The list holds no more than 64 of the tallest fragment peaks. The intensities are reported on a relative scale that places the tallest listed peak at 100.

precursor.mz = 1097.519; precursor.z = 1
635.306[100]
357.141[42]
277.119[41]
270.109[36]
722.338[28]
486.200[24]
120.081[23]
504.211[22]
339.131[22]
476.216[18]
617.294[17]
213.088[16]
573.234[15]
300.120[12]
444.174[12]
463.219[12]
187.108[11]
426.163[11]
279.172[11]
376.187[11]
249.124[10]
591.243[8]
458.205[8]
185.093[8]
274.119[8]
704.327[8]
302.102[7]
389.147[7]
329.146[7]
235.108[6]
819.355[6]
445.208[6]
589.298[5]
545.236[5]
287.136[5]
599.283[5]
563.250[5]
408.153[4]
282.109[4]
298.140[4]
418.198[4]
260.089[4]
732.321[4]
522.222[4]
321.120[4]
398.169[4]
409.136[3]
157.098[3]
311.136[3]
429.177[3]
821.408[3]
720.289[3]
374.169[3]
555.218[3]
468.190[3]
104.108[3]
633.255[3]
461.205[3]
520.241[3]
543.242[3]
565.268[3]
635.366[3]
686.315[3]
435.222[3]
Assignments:
279.172 y2
635.306 y6
722.338 y7
821.408 y8
277.119 b2
376.187 b3
463.219 b4
732.321 b7
819.355 b8
520.241 y5-18
617.294 y6-18
704.327 y7-18
249.124 a2
435.222 a4
157.098 int SP-28
185.093 int SP
187.108 int VS
213.088 int PD
235.108 int SF
260.089 int DGS
270.109 int PDG
282.109 int SPD-18
300.120 int SPD
357.141 int SPDG
504.211 int PDGSF
120.081 imm F
Best match: FEVSPDGSFL
Confidence: 99%
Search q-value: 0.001
Source protein: U3 small nucleolar RNA-associated protein 18 homolog (UTP18, Q9Y5J1)
Residues: 347-356
Stretches of unproven order: F1-E2, P5-G7, F9-L10

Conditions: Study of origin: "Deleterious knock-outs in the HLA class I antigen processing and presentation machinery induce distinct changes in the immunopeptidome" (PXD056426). The sample under study is from Homo sapiens. The study examines how knocking out single genes of the HLA class I antigen processing and presentation machinery (B2M, TAP1, TAP2, TAPBP, IRF2, PDIA3, ERAP1, GANAB, SPPL3, CANX, CALR) in isogenic HAP1 cells changes the presented immunopeptidome compared with wild type cells. Three biological replicates per clone were immunoprecipitated for HLA-I peptides and measured by DDA and DIA, alongside shotgun proteomics. Sample details: strain: HAP1; material: cultured cells; extract: HLA class I immunopeptides (W6/32 immunoprecipitation). Peptides analyzed as is, no protease digest. Run on Q Exactive HF, fragmented with HCD.